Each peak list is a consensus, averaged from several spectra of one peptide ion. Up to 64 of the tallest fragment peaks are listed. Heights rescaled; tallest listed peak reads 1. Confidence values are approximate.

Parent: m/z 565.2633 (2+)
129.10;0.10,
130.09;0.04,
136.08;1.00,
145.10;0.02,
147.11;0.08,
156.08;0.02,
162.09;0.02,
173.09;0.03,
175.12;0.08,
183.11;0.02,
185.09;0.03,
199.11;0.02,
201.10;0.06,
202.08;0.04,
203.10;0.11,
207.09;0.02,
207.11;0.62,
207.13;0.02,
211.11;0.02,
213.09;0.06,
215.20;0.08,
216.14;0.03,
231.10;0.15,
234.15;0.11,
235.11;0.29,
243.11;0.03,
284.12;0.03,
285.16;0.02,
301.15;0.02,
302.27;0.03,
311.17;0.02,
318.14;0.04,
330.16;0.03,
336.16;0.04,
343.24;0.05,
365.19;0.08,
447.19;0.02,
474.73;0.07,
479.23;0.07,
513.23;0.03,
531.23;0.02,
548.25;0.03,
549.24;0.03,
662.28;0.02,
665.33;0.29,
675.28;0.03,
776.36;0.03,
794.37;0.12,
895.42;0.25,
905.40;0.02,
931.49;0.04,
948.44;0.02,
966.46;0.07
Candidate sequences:
- YATEVSNMSK - almost certain
Modifications: none; Molecular formula: C47H76N12O18S; Calculated mass: 1128.5121 Da; Matched intensity: 84%; Cleavages seen: 8 of 9; Residues the ladder does not order: V5-S6
Ion assignments:
129.10;0.10 (y1-H2O),
130.09;0.04 (y1-NH3),
136.08;1.00 (imm. Y),
145.10;0.02 (int. AT-CO),
147.11;0.08 (y1),
156.08;0.02 (?),
162.09;0.02 (?),
173.09;0.03 (int. AT),
175.12;0.08 (?),
183.11;0.02 (?),
185.09;0.03 (?),
199.11;0.02 (?),
201.10;0.06 (?),
202.08;0.04 (int. SN),
203.10;0.11 (int. TE-CO),
207.09;0.02 (?),
207.11;0.62 (a2),
207.13;0.02 (?),
211.11;0.02 (?),
213.09;0.06 (int. TE-H2O),
215.20;0.08 (?),
216.14;0.03 (y2-H2O),
231.10;0.15 (int. TE),
234.15;0.11 (y2),
235.11;0.29 (b2),
243.11;0.03 (?),
284.12;0.03 (?),
285.16;0.02 (?),
301.15;0.02 (int. VSN),
302.27;0.03 (?),
311.17;0.02 (?),
318.14;0.04 (b3-H2O),
330.16;0.03 (int. TEV),
336.16;0.04 (b3),
343.24;0.05 (?),
365.19;0.08 (y3),
447.19;0.02 (b4-H2O),
474.73;0.07 (y9-H2O++),
479.23;0.07 (y4),
513.23;0.03 (?),
531.23;0.02 (?),
548.25;0.03 (y5-H2O),
549.24;0.03 (y5-NH3),
662.28;0.02 (?),
665.33;0.29 (y6),
675.28;0.03 (?),
776.36;0.03 (y7-H2O),
794.37;0.12 (y7),
895.42;0.25 (y8),
905.40;0.02 (?),
931.49;0.04 (?),
948.44;0.02 (y9-H2O),
966.46;0.07 (y9)

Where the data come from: Taxon: Escherichia coli. For these spectra the fragmentation method was HCD.